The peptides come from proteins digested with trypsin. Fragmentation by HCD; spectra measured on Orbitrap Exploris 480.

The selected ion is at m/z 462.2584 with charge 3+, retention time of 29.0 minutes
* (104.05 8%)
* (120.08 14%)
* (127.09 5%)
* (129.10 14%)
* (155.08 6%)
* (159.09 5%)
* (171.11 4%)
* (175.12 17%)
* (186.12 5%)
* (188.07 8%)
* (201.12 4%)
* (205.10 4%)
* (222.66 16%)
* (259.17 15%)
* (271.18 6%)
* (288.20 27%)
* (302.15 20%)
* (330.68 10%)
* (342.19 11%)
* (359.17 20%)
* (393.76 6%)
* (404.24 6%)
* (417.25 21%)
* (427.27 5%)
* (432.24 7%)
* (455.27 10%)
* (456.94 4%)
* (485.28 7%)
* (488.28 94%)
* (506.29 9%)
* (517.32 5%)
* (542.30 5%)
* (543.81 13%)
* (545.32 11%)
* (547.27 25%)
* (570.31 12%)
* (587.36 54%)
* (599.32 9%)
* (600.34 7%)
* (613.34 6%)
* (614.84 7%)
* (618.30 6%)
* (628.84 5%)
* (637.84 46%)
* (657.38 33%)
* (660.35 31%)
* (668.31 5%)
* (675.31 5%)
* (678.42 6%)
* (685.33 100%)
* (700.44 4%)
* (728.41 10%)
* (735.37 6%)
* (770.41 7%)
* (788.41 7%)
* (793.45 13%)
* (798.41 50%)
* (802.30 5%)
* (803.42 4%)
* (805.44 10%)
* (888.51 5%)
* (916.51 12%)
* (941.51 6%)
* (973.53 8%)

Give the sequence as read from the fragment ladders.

Precursor: m/z 462.2584; charge: 3+; neutral mass: 1383.753 Da.

y-ion series, C-terminus onward, starting at 19.018 (water plus a proton):
y1 175.12: +156.10 = R
y2 288.20: +113.08 = L/I
y3 417.25: +129.05 = E
y4 488.28: +71.03 = A
y5 587.36: +99.08 = V
y6 700.44: +113.08 = L/I
Difference between MH+ and the last y ion: 684.32 = an unassigned stretch

b series, N-terminal end first, starting from the mass of a proton (1.007):
b ion 342.19: +341.18 = an unassigned stretch
b ion 455.27: +113.08 = L/I
b ion 570.31: +115.04 = D
b ion 685.33: +115.02 = D
b ion 798.41: +113.08 = L/I

These steps get as far as [341.18]LDDLVAELR, leaving the gaps open. L stands for leucine or isoleucine, which have the same mass.

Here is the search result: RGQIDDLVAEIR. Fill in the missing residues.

341.18 = RGQ (calculated 341.181)
Whole peptide: calculated 1383.747 Da, measured 1383.753.

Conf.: very strong, 99%
Peak annotations: 175.12 (y(1)); 288.20 (y(2)); 417.25 (y(3)); 488.28 (y(4)); 587.36 (y(5)); 700.44 (y(6)); 614.84 (y(11)^2); 342.19 (b(3)); 455.27 (b(4)); 570.31 (b(5)); 685.33 (b(6)); 798.41 (b(7)); 271.18 (y(2)-NH3); 668.31 (b(6)-NH3); 171.11 (int(VA))